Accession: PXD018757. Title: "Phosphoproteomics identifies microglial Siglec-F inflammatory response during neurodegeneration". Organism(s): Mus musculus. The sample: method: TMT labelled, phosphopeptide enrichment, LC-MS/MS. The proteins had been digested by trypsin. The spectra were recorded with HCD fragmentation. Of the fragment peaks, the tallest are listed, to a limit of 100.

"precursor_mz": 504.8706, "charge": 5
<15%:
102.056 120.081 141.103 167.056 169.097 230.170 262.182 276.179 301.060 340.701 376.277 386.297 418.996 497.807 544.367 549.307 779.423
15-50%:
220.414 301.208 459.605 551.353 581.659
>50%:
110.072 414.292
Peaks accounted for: 102.056 [imm. E]; 110.072 [imm. H]; 120.081 [imm. F]; 141.103 [int. PA-CO]; 169.097 [int. PA]; 230.170 [tag ion]; 276.179 [b3 2+]; 301.208 [b1]; 340.701 [b4 2+]; 376.277 [y1]; 386.297 [a2]; 414.292 [b2]; 459.605 [y9 3+]; 497.807 [y6 2+]; 544.367 [y3]; 551.353 [b3]
First choice: [TMT6plex]-AIHEPAES[Phospho]PREFFRPAK[TMT6plex]
ID confidence: very strong, 99%
Mods: a TMT 6/10/11-plex tag on the N-terminus, phosphorylation on S8 and a TMT 6/10/11-plex tag on K17; Chemical formula: C106[13C]8H177N28[15N]2O32P; Monoisotopic mass: 2519.3092 Da; Error: +2.9 ppm; Explained intensity: 80%; Bonds covered: 8 of 16; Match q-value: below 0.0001; Stretches of unproven order: P5-S8, P9-E11, F12-R14, P15-A16